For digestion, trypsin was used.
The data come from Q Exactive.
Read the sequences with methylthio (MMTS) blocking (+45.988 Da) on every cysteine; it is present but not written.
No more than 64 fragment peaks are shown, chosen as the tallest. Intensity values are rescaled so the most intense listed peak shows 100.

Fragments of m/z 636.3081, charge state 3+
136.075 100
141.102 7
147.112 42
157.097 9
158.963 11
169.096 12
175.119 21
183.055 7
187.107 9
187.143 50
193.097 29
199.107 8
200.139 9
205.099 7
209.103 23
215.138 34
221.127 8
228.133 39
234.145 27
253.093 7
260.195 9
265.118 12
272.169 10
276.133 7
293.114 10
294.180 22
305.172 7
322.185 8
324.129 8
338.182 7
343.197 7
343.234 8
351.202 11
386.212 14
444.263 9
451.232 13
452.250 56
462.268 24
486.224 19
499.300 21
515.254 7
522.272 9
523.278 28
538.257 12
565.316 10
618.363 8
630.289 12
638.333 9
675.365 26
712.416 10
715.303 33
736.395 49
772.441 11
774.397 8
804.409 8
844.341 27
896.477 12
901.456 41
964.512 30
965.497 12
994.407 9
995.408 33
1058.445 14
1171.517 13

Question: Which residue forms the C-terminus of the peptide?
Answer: Residue: lysine (K).

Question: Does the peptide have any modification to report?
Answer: No, there is none to report.

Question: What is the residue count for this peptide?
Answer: Peptide length = 17 residues.

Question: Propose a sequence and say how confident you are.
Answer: TLAHDVVLDVENDHDSK
Confidence: high, 99%
Close rivals: nothing close

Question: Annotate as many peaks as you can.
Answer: {"147.112": "y1", "187.143": "a2", "215.138": "b2", "234.145": "y2", "322.185": "LAH internal", "324.129": "AHD internal", "451.232": "HDVV internal", "486.224": "y4", "523.278": "b10-H2O^2", "538.257": "b5", "715.303": "y6", "736.395": "b7", "844.341": "y7", "964.512": "b9", "1058.445": "y9", "1171.517": "y10"}

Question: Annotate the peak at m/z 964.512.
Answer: It is b9 at m/z 964.512: the first 9 residues (TLAHDVVLD), charge 1+.

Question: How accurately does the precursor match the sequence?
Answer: Expected m/z 636.3096; deviation -2.3 ppm.

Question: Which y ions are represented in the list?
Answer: y1, y2, y4, y6, y7, y9 and y10.